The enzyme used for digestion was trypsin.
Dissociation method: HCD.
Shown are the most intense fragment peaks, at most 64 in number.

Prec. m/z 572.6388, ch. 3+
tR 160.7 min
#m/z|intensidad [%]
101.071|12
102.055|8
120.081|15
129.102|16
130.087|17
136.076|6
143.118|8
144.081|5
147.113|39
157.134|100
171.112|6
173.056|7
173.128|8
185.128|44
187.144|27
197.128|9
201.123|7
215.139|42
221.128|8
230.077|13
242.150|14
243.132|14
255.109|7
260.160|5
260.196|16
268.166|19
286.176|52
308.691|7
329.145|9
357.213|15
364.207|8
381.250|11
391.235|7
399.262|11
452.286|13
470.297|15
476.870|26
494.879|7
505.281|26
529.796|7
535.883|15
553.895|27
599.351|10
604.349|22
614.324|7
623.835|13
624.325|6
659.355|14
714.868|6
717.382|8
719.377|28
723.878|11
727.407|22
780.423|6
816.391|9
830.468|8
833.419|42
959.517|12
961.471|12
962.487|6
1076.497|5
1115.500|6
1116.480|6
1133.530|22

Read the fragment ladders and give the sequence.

The precursor, m/z 572.6388 with charge state 3+, has neutral mass 1714.895 Da.

The y series goes from the C-terminus, and its starting value is water plus a proton (19.018):
y1 147.113: +128.095 = K
y2 260.196: +113.083 = L/I
y3 391.235: +131.039 = M
y4 505.281: +114.046 = N
y5 604.349: +99.068 = V
y6 719.377: +115.028 = D
y7 833.419: +114.042 = N
y ion 961.471: +128.052 = perhaps Q, or A + G (order unknown)
y ion 1076.497: +115.026 = D
y ion 1133.530: +57.033 = G
From the final y ion to the full peptide (MH+): 582.37 = an unread stretch

b ladder, starting at 1.007 for a proton, read from the N-terminus:
b2 185.128: +184.121 = perhaps A + L/I (order unknown)
b3 286.176: +101.048 = T
b4 399.262: +113.086 = L/I
b5 470.297: +71.035 = A

Between the cleavages of b 470.297 and y 1133.530, by the precursor mass: 113.08 = L/I

Partial sequence: [184.121]TLALGD[128.052]NDVNMLK. L stands for leucine or isoleucine, which have the same mass.

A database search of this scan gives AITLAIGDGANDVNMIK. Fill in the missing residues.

AI weighs 184.121, for the gap of 184.121.
GA weighs 128.059, for the gap of 128.052.
Peptide mass: 1714.892 Da (calculated).

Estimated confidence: 99%
Labelled peaks:
mz,ion
129.102,y1-H2O
130.087,y1-NH3
143.118,int IG-CO
147.113,y1
157.134,a2
171.112,int IG
173.056,int GD
185.128,b2
187.144,int IT-CO
197.128,int IT-H2O
215.139,int IT
230.077,int ND
242.150,int AIG
260.196,y2
268.166,b3-H2O
286.176,b3
329.145,int NDV
381.250,b4-H2O
391.235,y3
399.262,b4
452.286,b5-H2O
470.297,b5
505.281,y4
604.349,y5
719.377,y6
816.391,y7-NH3
833.419,y7
961.471,y9
1076.497,y10
1133.530,y11